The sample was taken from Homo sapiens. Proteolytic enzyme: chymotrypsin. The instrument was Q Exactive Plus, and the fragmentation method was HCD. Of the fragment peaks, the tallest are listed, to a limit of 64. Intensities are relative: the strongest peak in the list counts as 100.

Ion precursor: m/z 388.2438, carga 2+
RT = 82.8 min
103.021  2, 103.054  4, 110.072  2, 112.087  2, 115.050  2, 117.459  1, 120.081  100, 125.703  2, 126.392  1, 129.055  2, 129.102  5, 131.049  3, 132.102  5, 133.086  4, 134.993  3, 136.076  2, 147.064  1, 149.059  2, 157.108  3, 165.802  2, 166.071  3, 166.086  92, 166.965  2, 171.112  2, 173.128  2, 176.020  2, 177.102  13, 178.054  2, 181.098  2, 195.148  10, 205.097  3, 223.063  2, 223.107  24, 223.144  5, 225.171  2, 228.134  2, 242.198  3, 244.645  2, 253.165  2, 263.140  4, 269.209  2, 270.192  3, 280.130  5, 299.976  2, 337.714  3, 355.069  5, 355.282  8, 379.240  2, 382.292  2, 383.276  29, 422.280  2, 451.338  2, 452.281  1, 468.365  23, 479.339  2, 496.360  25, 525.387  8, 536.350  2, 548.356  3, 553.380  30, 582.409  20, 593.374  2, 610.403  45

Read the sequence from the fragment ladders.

With m/z 388.2438 and charge 2+, the precursor has a neutral mass of 774.473 Da.

y ladder, starting at 19.018 for water plus a proton, read from the C-terminus:
y1 166.086: +147.068 = F
y2 223.107: +57.021 = G
y3 280.130: +57.023 = G
From the final y ion to the full peptide (MH+): 495.35 = a gap, not read here

With a proton (1.007) as the starting point, the b ladder from the N-terminus reads:
b2 270.192: +269.185 = a gap (could be L/I + R, in either order)
b3 383.276: +113.084 = L/I
b4 496.360: +113.084 = L/I
b5 553.380: +57.020 = G
b6 610.403: +57.023 = G
MH+ - H2O - last b ion: 147.07 = F

These singly charged ions give only part of the sequence: <gap 269.185>LLGGF. Leu and Ile weigh the same, so both are written L.

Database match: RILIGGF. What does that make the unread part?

269.185 = RI (calculated 269.185)
Peptide mass: 774.475 Da (calculated).

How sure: 85%
Also possible: IRLLGGF, 10%
Marked peaks, taking the likeliest candidate: 112.087 -> Imm-R-NH3, 115.050 -> int(GG), 120.081 -> Imm-F, 166.086 -> y(1), 171.112 -> int(IG), 205.097 -> y(2)-H2O, 223.107 -> y(2), 228.134 -> int(IGG), 242.198 -> a(2), 253.165 -> b(2)-NH3, 270.192 -> b(2), 280.130 -> y(3), 355.282 -> a(3), 379.240 -> prec-H2O(2+), 383.276 -> b(3), 468.365 -> a(4), 496.360 -> b(4), 525.387 -> a(5), 536.350 -> b(5)-NH3, 553.380 -> b(5), 582.409 -> a(6), 593.374 -> b(6)-NH3, 610.403 -> b(6)